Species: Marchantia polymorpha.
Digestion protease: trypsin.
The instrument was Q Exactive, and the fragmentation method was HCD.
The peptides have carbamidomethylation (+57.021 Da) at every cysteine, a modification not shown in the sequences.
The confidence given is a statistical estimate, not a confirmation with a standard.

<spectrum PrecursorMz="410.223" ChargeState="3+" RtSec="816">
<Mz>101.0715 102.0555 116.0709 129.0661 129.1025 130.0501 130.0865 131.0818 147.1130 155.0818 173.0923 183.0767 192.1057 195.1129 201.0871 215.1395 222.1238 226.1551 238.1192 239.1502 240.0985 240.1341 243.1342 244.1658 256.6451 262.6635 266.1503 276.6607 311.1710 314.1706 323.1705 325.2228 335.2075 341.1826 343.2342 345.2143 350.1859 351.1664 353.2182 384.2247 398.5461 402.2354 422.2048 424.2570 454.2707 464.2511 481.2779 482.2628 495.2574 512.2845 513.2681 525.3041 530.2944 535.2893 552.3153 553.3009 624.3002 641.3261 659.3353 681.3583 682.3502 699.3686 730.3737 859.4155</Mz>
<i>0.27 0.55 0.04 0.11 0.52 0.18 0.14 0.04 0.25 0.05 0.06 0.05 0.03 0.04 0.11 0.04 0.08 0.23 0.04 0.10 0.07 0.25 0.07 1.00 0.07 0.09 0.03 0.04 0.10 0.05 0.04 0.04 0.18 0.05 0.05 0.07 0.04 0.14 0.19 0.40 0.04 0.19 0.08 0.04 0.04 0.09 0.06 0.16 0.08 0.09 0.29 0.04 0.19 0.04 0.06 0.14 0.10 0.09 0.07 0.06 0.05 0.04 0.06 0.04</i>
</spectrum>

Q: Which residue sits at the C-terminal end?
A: Lysine (K)

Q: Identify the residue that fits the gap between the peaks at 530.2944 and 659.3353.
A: The gap comes to 129.0409. The residue that fits is glutamate (E), residue mass 129.0426.

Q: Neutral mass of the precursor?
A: Using (m/z − 1.00728) × 3, the mass is 1227.647 Da.

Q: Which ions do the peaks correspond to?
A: 147.11 (y1), 244.17 (y2), 345.21 (y3), 402.24 (y4), 530.29 (y5), 659.34 (y6), 730.37 (y7), 859.42 (y8), 699.37 (b6), 350.19 (b6²⁺), 129.10 (y1-H2O), 130.09 (y1-NH3), 226.16 (y2-H2O), 384.22 (y4-H2O), 512.28 (y5-H2O), 513.27 (y5-NH3), 256.65 (y5-H2O²⁺), 641.33 (y6-H2O), 239.15 (b2-H2O), 240.13 (b2-NH3), 353.22 (b3-NH3), 481.28 (b4-H2O), 482.26 (b4-NH3), 552.32 (b5-H2O), 553.30 (b5-NH3), 276.66 (b5-H2O²⁺), 681.36 (b6-H2O), 341.18 (b6-H2O²⁺), 101.07 (a1), 173.09 (EA-CO internal), 183.08 (EA-H2O internal), 201.09 (EA internal), 215.14 (LE-CO internal), 243.13 (LE internal), 314.17 (LEA internal), 102.06 (immonium E)

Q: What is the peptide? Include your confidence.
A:
#1 QKLEAEQGTPK - 99%

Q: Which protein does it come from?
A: Srp40 C-terminal domain-containing protein (Mp_7g14560, A0AAF6BZL0), residues 699 to 709 (other genes whose proteins hold it: 1).